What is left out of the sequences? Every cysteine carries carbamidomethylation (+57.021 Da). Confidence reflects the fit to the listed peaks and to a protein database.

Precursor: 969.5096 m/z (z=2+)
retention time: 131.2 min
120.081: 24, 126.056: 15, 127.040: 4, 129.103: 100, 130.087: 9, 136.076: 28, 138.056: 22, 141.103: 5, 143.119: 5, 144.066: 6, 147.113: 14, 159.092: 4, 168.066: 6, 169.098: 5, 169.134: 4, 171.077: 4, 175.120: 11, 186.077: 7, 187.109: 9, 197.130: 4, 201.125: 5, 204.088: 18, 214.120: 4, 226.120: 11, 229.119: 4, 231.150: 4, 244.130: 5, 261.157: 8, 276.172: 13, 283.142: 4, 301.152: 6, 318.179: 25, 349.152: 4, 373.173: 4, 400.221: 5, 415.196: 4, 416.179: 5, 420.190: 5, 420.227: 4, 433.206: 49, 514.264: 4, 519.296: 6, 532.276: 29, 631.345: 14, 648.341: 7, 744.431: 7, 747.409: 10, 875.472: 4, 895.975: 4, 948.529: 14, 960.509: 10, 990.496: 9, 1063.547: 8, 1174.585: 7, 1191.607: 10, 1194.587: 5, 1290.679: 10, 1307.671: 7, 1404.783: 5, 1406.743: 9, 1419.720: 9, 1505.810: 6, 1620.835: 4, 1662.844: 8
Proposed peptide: FKGSVEVQDGFLVVN[Deamidated]GNK
Posterior probability: 99%
Mods: deamidation on N15
Elemental formula: C87H136N22O28
Calculated monoisotopic mass: 1936.9894 Da
Mass error: +7.8 ppm
Share of listed intensity explained: 72%
Cleavages seen: 15 of 17
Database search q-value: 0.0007
Observed mass: 1937.005 Da
Assigned peaks:
120.081	immonium F
129.103	y1-H2O
130.087	y1-NH3
147.113	y1
169.098	int SV-H2O
187.109	int SV
201.125	int VE-CO
229.119	int VE
244.130	y2-NH3
261.157	y2
276.172	b2
301.152	y3-NH3
318.179	y3
373.173	int GSVE
415.196	y4-H2O
416.179	y4-NH3
420.227	b4
433.206	y4
519.296	b5
532.276	y5
631.345	y6
648.341	b6
744.431	y7
747.409	b7
875.472	b8
895.975	y17^2
948.529	y9
960.509	precursor-H2O^2
990.496	b9
1063.547	y10
1174.585	y11-NH3
1191.607	y11
1194.587	b11
1290.679	y12
1307.671	b12
1406.743	b13
1419.720	y13
1505.810	b14
1620.835	b15
1662.844	y16

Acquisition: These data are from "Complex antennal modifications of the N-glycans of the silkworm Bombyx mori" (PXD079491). Sample organism: Bombyx mori. The study characterises the N-glycome and N-glycoproteome of the silkworm Bombyx mori larvae and pupae, including virus-susceptible and virus-resistant strains, and finds glucuronylated and phosphorylcholine-modified glycans. The deposited run is a HILIC-enriched tryptic glycopeptide sample used to identify which proteins carry these glycans. Sample conditions: extract: HILIC glycopeptide enrichment, trypsin in-solution digest. The protease here was trypsin. Precursors were fragmented using HCD; instrument: Q Exactive HF.